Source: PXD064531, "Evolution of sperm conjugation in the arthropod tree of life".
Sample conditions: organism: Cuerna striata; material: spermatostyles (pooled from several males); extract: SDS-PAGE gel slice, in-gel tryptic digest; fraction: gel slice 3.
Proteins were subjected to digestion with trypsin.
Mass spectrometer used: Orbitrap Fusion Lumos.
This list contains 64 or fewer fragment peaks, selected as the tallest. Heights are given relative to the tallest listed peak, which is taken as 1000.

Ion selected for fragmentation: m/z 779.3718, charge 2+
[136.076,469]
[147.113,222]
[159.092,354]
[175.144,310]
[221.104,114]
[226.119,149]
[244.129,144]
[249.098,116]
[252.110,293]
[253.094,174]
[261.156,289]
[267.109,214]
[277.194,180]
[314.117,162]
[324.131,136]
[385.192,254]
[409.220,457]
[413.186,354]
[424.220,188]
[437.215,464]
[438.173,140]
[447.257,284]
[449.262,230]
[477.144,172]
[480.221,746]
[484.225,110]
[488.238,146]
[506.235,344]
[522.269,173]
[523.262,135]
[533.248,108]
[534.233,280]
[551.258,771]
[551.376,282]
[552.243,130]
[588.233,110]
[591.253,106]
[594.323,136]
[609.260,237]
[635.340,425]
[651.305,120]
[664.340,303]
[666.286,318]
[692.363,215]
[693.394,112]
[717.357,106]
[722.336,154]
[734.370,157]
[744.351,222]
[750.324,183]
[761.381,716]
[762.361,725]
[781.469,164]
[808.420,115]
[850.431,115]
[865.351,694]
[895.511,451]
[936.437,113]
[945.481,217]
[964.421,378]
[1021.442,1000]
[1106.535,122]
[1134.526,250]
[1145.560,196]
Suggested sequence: C[+39.9949]IGVAEHDVGIYNK, medium, 70% or none of these, very low, 30%
Observed mass: 1556.729 Da
Peak annotations: 147.113 = y(1) +K | 261.156 = y(2) +N | 424.220 = y(3) +Y | 594.323 = y(5) +GI | 693.394 = y(6) +V | 808.420 = y(7) +D | 945.481 = y(8) +H | 1145.560 = y(10) +AE | 314.117 = b(3) +C[+39.9949]IG | 413.186 = b(4) +V | 484.225 = b(5) +A | 750.324 = b(7) +EH | 865.351 = b(8) +D | 964.421 = b(9) +V | 1021.442 = b(10) +G | 1134.526 = b(11) +I | 244.129 = y(2)-NH3 | 385.192 = a(4) | 1106.535 = a(11) | 437.215 = internal VAEH | 136.076 = imm(Y)